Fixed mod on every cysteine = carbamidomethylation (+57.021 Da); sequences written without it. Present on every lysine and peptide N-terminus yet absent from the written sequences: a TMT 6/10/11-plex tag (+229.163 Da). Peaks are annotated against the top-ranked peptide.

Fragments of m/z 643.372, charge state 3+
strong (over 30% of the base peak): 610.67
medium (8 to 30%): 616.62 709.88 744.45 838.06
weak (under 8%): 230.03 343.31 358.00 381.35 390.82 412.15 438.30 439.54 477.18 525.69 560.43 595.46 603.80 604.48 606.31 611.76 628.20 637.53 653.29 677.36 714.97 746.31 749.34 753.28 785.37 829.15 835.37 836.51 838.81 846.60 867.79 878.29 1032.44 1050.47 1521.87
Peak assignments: b1 (343.31), b5-H3PO4++ (390.82), b2-H3PO4 (412.15), y2 (477.18), y7++ (525.69), y3 (606.31), precursor-H3PO4+++ (610.67), precursor-H2O+++ (637.53), b10-H3PO4++ (677.36), y10++ (709.88), y11-H3PO4++ (744.45), b5 (878.29), y7-H2O (1032.44), y7 (1050.47)
Putative IDs:
  IS[Phospho]IVRPFSIETK | confident, 99%
Mods: phosphorylation on S2
Elemental formula: C80[13C]8H149N18[15N]2O25P
Monoisotopic mass: 1927.0949 Da
Matched intensity: 58%
From protein: Transforming acidic coiled-coil-containing protein 1 (TACC1, O75410)
Taxon: Homo sapiens
Measured neutral mass: 1927.094 Da
Order not shown by the fragments: I3-R5, P6-I9, T11-K12

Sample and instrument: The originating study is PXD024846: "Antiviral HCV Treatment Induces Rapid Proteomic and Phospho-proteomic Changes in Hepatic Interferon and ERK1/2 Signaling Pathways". The sample was obtained from Homo sapiens. The sample: material: liver biopsy; clinical group: chronic hepatitis C virus infection; treatment: before and after direct-acting antiviral therapy mixed in TMT plex. Acquired on Orbitrap Fusion. Expect fragment mass errors of up to 0.5 m/z.